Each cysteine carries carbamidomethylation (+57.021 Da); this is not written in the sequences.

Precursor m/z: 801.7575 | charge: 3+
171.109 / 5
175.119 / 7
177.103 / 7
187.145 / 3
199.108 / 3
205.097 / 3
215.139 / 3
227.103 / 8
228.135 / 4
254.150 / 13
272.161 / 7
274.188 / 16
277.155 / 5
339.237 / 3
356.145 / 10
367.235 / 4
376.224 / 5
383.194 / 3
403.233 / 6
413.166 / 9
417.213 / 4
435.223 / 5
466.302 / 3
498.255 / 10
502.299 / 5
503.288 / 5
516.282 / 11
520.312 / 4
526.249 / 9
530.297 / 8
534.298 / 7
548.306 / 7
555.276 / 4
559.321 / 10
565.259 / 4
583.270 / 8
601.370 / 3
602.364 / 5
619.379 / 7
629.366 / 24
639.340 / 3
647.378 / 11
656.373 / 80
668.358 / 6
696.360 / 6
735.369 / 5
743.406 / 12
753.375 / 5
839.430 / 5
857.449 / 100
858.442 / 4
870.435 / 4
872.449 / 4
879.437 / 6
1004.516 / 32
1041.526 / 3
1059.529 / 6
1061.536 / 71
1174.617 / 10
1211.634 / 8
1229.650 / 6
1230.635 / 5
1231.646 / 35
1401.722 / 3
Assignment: LGTLYVPEEGIGLGFGGSPGVEVR [very strong]
Error: +1.0 ppm
Share of listed intensity explained: 84%
Bonds covered: 16 of 23
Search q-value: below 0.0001
Protein match: Uncharacterized protein (SMACR_03447, A0A8S8ZQ79)
Position in protein: 302-325
Organism: Sordaria macrospora
Precursor neutral mass: 2402.251 Da
Residues the ladder does not order: L1-T3, L4-Y5, P7-G10
Assigned peaks: y1 at 175.119, internal GF-28 at 177.103, internal TL-28 at 187.145, internal PE-28 at 199.108, internal GF at 205.097, internal TL at 215.139, internal PE at 227.103, internal GIG at 228.135, b3-18 at 254.150, b3 at 272.161, y2 at 274.188, internal LY at 277.155, internal PEE at 356.145, b4-18 at 367.235, internal LYV at 376.224, internal PGVE at 383.194, y3 at 403.233, internal PEEG at 413.166, internal GTLY at 435.223, y4 at 502.299, a5 at 520.312, internal PEEGI at 526.249, b5-18 at 530.297, b5 at 548.306, y5 at 559.321, internal PEEGIG at 583.270, a6 at 619.379, b6-18 at 629.366, y6-17 at 639.340, b6 at 647.378, y6 at 656.373, y7 at 743.406, y9-18 at 839.430, y9 at 857.449, y18-17(2+) at 870.435, y10 at 1004.516, b10-18 at 1041.526, b10 at 1059.529, y11 at 1061.536, y12 at 1174.617, b12-18 at 1211.634, b12 at 1229.650, y13 at 1231.646

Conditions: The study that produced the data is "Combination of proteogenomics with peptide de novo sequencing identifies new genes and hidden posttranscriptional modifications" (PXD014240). Taxonomy: Sordaria macrospora. Sample details: strain: R19027 (wild type); genotype: wild type; genome: PRJNA391581; material: mycelium; time: 7 days; medium: BMM liquid medium; method: trypsin digestion, pH 8. The proteins underwent trypsin digestion.